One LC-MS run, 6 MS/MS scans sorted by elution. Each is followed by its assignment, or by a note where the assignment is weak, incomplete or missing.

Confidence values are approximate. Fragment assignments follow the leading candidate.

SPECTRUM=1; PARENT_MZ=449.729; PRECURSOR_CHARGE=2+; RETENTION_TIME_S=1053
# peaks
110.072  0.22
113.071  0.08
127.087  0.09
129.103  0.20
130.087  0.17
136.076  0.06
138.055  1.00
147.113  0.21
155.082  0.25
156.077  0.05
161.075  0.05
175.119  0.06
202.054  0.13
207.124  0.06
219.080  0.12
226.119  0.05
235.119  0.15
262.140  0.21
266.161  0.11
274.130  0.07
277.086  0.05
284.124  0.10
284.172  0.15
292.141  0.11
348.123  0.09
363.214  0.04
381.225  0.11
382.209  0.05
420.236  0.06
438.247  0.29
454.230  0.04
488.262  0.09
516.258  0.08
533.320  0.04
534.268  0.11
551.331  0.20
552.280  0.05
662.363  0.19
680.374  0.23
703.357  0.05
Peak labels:
- 147.11: y1+
- 284.17: y2+
- 381.23: y3+
- 438.25: y4+
- 551.33: y5+
- 680.37: y6+
- 219.08: b2+
- 348.12: b3+
- 129.10: y1-H2O+
- 130.09: y1-NH3+
- 266.16: y2-H2O+
- 363.21: y3-H2O+
- 420.24: y4-H2O+
- 662.36: y6-H2O+
- 155.08: b2-CH4SO+
- 284.12: b3-CH4SO+
- 454.23: b5-CH4SO+
- 292.14: int(GPH)
- 110.07: immonium H
Assignment: AM[+15.9949]ELGPHK [0.99]
Modifications: oxidation on M2; Formula: C38H63N11O12S; Calculated monoisotopic mass: 897.4378 Da; Intensity explained: 53%; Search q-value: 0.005

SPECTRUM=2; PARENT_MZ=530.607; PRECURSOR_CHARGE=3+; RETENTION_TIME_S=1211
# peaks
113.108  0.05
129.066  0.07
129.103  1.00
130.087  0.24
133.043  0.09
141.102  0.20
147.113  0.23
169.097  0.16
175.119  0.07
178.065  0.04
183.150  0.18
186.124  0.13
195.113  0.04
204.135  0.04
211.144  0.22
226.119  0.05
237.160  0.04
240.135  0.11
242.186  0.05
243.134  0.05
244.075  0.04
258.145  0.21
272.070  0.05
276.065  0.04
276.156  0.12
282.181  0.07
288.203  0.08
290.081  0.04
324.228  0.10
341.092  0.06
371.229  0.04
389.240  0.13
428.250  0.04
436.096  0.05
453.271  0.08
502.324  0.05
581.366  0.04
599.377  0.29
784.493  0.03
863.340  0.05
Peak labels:
- 147.11: y1+
- 276.16: y2+
- 389.24: y3+
- 502.32: y4+
- 599.38: y5+
- 428.25: b3+
- 863.34: b6+
- 129.10: y1-H2O+
- 130.09: y1-NH3+
- 258.15: y2-H2O+
- 371.23: y3-H2O+
- 581.37: y5-H2O+
- 282.18: b2-NH3+
- 141.10: b2-H2O++
- 324.23: int(PLL)
- 436.10: int(C[+57.0215]C[+57.0215]D)
- 453.27: int(PLLE)
- 133.04: immonium C(cam)
Assignment: [+57.0215]-LKEC[+57.0215]C[+57.0215]DKPLLEK [0.30]; alternatively LKEC[+57.0215]C[+57.0215]DK[+57.0215]PLLEK [0.20]; alternatively LK[+57.0215]EC[+57.0215]C[+57.0215]DKPLLEK [0.15]; alternatively LKE[+57.0215]C[+57.0215]C[+57.0215]DKPLLEK [0.10]; alternatively something else [0.25]

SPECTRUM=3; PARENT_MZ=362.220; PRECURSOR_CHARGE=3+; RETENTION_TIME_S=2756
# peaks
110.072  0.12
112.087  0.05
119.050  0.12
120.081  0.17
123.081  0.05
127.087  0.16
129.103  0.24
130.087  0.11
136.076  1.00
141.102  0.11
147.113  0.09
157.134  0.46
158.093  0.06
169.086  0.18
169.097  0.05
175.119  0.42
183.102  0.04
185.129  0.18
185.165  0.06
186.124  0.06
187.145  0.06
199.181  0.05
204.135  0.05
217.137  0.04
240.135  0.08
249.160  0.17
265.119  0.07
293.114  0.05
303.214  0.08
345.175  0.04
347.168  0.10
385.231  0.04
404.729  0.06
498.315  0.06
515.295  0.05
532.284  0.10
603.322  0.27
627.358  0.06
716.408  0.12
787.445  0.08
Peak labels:
- 175.12: y1+
- 347.17: y3+
- 532.28: y4+
- 603.32: y5+
- 716.41: y6+
- 787.45: y7+
- 185.13: b2+
- 158.09: y1-NH3+
- 157.13: a2+
- 112.09: immonium R-NH3
Assignment: ALLALAK[+57.0215]GDR [0.75]; alternatively something else [0.25]

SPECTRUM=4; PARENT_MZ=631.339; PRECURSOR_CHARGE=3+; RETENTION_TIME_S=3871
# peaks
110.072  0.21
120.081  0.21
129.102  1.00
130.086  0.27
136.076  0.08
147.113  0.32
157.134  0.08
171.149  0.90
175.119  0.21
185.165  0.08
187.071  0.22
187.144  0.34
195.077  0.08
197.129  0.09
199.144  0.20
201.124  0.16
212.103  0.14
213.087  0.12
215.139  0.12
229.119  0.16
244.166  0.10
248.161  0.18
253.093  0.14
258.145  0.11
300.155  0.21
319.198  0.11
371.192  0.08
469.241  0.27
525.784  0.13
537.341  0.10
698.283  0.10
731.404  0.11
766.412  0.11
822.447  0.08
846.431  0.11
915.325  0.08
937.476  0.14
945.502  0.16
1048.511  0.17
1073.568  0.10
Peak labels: -
Assignment: none found

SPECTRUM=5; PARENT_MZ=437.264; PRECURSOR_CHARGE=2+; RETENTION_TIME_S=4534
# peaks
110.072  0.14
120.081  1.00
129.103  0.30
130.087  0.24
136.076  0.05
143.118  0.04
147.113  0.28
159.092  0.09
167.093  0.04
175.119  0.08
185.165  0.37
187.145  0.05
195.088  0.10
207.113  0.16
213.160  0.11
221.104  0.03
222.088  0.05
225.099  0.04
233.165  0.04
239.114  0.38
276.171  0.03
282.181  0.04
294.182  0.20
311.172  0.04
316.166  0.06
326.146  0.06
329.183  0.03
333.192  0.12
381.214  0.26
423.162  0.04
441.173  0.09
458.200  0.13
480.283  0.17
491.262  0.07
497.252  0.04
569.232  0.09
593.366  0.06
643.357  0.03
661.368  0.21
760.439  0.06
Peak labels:
- 147.11: y1+
- 333.19: y2+
- 491.26: y4+
- 661.37: y6+
- 760.44: y7+
- 213.16: b2+
- 129.10: y1-H2O+
- 130.09: y1-NH3+
- 316.17: y2-NH3+
- 643.36: y6-H2O+
- 185.17: a2+
- 329.18: int(GLGT)
- 159.09: immonium W
Assignment: IVGLGTWK [0.85]; alternatively VISQLWK [0.05]; alternatively LVGLGTWK [0.05]
Modifications: none; Formula: C42H68N10O10; Calculated monoisotopic mass: 872.5120 Da; Intensity explained: 36%

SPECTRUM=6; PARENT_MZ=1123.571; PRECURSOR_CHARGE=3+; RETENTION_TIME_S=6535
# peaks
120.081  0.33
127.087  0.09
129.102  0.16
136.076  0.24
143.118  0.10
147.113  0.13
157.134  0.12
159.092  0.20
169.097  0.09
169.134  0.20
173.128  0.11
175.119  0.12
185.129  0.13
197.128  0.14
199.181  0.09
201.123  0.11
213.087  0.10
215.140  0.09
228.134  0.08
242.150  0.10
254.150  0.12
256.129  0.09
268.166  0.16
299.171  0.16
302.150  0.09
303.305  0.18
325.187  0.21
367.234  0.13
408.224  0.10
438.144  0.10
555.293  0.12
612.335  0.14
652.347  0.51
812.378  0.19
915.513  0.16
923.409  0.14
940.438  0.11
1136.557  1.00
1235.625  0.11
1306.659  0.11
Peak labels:
- 147.11: y1+
- 408.22: y4+
- 555.29: y5+
- 652.35: y6+
- 812.38: y7+
- 940.44: y8+
- 1136.56: y10+
- 1235.63: y11+
- 1306.66: y12+
- 185.13: b2+
- 268.17: b3+
- 367.23: b4+
- 612.34: b7+
- 129.10: y1-H2O+
- 923.41: y8-NH3+
- 157.13: a2+
- 169.13: int(IT[-18.0106]-CO)
- 197.13: int(IT[-18.0106])
- 228.13: int(VQ)
- 242.15: int(LQ)
- 302.15: int(PFG)
- 325.19: int(PVQ)
- 438.14: int(NC[+57.0215]Y)
- 120.08: immonium F
- 136.08: immonium Y
- 159.09: immonium W
Assignment: AIT[-18.0106]VSSALQAGM[+15.9949]VWVNC[+57.0215]YLAVPVQC[+57.0215]PFGGFK [0.15]; alternatively AITVSS[-18.0106]ALQAGM[+15.9949]VWVNC[+57.0215]YLAVPVQC[+57.0215]PFGGFK [0.10]; alternatively AITVS[-18.0106]SALQAGM[+15.9949]VWVNC[+57.0215]YLAVPVQC[+57.0215]PFGGFK [0.10]; alternatively something else [0.65]

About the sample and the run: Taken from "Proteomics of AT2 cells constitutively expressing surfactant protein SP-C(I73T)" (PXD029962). The sample was sourced from Mus musculus. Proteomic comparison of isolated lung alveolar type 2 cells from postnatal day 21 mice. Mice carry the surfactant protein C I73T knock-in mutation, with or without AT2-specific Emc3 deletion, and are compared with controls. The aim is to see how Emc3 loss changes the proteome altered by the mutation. Protein cleavage by trypsin. Acquired on Q Exactive HF with HCD.